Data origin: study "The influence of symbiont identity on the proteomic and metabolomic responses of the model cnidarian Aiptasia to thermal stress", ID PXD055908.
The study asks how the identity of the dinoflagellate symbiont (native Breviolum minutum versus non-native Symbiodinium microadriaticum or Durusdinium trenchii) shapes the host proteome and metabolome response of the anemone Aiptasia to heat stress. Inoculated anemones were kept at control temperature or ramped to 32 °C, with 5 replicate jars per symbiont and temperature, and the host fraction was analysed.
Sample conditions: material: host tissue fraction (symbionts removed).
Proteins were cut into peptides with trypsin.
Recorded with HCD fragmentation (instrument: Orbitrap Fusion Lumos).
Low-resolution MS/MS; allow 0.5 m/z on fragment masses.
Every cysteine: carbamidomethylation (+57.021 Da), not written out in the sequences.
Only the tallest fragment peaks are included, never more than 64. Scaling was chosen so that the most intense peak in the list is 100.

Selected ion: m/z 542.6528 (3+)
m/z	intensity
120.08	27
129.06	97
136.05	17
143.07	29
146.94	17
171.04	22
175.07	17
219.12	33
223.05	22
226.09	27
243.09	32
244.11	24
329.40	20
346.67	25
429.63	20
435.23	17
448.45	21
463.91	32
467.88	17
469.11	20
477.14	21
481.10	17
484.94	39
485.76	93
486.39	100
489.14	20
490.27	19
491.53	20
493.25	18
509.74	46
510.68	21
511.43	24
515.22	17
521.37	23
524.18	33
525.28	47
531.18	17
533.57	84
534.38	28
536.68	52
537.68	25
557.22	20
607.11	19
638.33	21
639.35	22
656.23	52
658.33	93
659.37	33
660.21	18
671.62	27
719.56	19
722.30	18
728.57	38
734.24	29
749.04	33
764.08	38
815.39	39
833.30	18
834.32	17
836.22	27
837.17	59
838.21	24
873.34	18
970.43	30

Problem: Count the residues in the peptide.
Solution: The peptide is 15 residues long.

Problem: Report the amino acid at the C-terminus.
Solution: Lysine (K)

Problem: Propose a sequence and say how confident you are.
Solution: VANKKDPSKPLFGPK 99%

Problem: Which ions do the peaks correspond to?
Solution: 129.06 -> y1-H2O | 485.76 -> y9(2+) | 658.33 -> y6 | 533.57 -> b10(2+) | 536.68 -> p-H2O(3+) | 656.23 -> b6 | 509.74 -> y14(3+) | 484.94 -> b9(2+) | 728.57 -> y13(2+) | 764.08 -> y14(2+) | 659.37 -> y6 isotope | 524.18 -> b10-H2O(2+) or b5-NH3 | 970.43 -> y9 | 143.07 -> a2 or b3(2+) | 671.62 -> y12(2+) | 120.08 -> imm. F | 226.09 -> y2-H2O | 171.04 -> b2 | 638.33 -> b6-H2O | 607.11 -> y11(2+) | 873.34 -> y8 | 146.94 -> y1

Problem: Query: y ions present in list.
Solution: y1, y6, y8, y9, y11, y12, y13 and y14.